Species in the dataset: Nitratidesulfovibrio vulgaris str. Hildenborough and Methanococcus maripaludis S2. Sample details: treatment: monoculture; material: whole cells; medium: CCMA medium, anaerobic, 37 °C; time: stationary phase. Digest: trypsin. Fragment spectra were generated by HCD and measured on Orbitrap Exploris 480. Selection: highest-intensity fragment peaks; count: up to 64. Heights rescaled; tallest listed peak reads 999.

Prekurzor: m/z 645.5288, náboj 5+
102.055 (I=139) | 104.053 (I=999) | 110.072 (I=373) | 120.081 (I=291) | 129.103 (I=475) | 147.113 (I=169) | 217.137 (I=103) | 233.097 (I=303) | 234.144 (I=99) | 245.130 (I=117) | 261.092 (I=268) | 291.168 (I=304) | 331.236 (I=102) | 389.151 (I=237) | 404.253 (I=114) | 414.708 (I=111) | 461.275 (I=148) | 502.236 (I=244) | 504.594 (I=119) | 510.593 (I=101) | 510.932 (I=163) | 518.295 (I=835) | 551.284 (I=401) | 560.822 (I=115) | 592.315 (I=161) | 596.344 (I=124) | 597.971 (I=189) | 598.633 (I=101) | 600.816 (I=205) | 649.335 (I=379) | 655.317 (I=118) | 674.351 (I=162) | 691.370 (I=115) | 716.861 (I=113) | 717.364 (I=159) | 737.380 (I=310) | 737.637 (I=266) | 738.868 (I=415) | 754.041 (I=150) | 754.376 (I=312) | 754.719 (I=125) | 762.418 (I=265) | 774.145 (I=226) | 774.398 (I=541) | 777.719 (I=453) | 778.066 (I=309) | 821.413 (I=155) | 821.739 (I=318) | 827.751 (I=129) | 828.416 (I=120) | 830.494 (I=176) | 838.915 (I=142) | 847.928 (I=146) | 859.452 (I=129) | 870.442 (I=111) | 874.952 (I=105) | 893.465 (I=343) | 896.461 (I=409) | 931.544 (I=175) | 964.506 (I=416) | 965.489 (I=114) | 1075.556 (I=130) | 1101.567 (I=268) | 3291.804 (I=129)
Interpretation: MEQIIKEMAKETPFAEFVHAMLMGGLGSK (99%)
Molecular formula: C143H231N35O41S4
Bond coverage: 23 of 28
Protein match: Small ribosomal subunit protein eS1 (rps3ae, Q6LZG0)
Protein's organism: Methanococcus maripaludis
Measured neutral mass: 3222.608 Da
Fragment matches: 102.055 is immonium E, 104.053 is immonium M, 110.072 is immonium H, 120.081 is immonium F, 129.103 is y1-18, 147.113 is y1, 217.137 is int. PF-28, 233.097 is a2, 234.144 is y2, 245.130 is int. PF, 261.092 is b2, 291.168 is y3, 389.151 is b3, 404.253 is y4, 461.275 is y5, 502.236 is b4, 510.593 is b13(3+), 510.932 is b13(3+) iso1, 518.295 is y6, 551.284 is y11(2+), 597.971 is y17(3+), 600.816 is y12(2+), 649.335 is y7, 674.351 is y13(2+), 716.861 is b12(2+), 717.364 is y20(3+), 738.868 is y14(2+), 754.041 is b19(3+), 754.376 is b19(3+) iso1, 762.418 is y8, 774.398 is y15(2+), 777.719 is b20(3+), 821.413 is b21(3+), 827.751 is y23(3+), 838.915 is b14(2+), 847.928 is y16(2+), 870.442 is y24(3+), 893.465 is y9, 896.461 is y17(2+), 964.506 is y10, 1075.556 is y20(2+), 1101.567 is y11